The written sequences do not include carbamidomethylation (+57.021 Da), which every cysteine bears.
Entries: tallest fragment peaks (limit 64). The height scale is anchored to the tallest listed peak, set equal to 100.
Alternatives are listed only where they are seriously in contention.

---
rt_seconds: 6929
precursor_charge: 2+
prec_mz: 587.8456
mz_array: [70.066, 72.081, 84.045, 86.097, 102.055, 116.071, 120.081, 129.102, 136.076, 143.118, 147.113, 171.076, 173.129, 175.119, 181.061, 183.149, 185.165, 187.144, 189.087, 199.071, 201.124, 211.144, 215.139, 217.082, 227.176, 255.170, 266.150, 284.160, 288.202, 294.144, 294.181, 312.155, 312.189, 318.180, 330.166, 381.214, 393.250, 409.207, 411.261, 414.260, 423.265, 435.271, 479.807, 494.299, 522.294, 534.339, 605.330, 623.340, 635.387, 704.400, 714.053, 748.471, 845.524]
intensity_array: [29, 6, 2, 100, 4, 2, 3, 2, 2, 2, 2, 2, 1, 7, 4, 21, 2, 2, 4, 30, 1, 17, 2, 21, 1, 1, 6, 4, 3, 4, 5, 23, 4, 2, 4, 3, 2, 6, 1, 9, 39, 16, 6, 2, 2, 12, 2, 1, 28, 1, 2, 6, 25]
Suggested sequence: ESLPLTVFLR (99%)
Mods: none; Elemental formula: C55H91N13O15; Monoisotopic mass: 1173.6758 Da; Intensity explained: 90%; Bond coverage: 8 of 9; Source protein: 40S ribosomal protein S4 (CNAG_00640, J9VF99); Location: 40-49; Organism: Cryptococcus neoformans
Assignments: 175.119: y1 +R, 288.202: y2 +L, 435.271: y3 +F, 534.339: y4 +V, 635.387: y5 +T, 748.471: y6 +L, 845.524: y7 +P, 423.265: y7++, 479.807: y8++ +L, 217.082: b2 +ES, 330.166: b3 +L, 414.260: y7-H2O++, 199.071: b2-H2O, 312.155: b3-H2O, 409.207: b4-H2O, 522.294: b5-H2O, 623.340: b6-H2O, 102.055: a1, 189.087: a2, 173.129: int SL-CO, 183.149: int LP-CO, 187.144: int LT-CO, 201.124: int SL, 211.144: int LP, 215.139: int LT, 294.181: int PLT-H2O, 312.189: int PLT, 411.261: int SLPL, 70.066: immonium P, 72.081: immonium V, 84.045: immonium E-H2O, 86.097: immonium L/I, 120.081: immonium F

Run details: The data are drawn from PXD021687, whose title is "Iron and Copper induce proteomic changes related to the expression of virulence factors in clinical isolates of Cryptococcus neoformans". Species sampled: Cryptococcus neoformans VNI. Sample conditions: strain: clinical isolate 2807 (VNI); material: cytoplasmic protein extract of yeast cells; medium: minimal medium. Enzyme used for proteolysis: trypsin. Spectra were acquired on Q Exactive HF.